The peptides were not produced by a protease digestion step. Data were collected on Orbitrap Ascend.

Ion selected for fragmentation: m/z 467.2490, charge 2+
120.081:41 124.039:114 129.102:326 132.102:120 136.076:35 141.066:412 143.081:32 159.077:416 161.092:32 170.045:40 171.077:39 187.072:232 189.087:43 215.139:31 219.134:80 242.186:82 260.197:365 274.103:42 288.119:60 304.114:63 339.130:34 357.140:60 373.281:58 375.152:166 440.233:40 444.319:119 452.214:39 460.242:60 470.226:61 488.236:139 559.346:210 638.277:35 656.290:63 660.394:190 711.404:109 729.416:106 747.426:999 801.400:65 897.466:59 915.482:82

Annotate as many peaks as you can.
y1 = 132.102, y2 = 260.197, y3 = 373.281, y4 = 444.319, y5 = 559.346, y6 = 660.394, y7 = 747.426, b2 = 187.072, b3 = 274.103, b4 = 375.152, y2-H2O = 242.186, y7-H2O = 729.416, b4-H2O = 357.140, b7-H2O = 656.290, a2 = 159.077, internal-ST-CO = 161.092, internal-ST-H2O = 171.077, internal-ST = 189.087, internal-TDA = 288.119, internal-STD = 304.114

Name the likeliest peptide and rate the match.
GESTDALKL
Match probability: 0.99

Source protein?
Caspase-4 (CASP4, P49662), residues 100 to 108.

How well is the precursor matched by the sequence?
By calculation the m/z is 467.2480, which means an error of +2.1 ppm.

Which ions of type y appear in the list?
y1, y2, y3, y4, y5, y6 and y7.

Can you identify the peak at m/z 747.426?
Peak at m/z 747.426, assigned y7: the last 7 residues (STDALKL), charge 1+.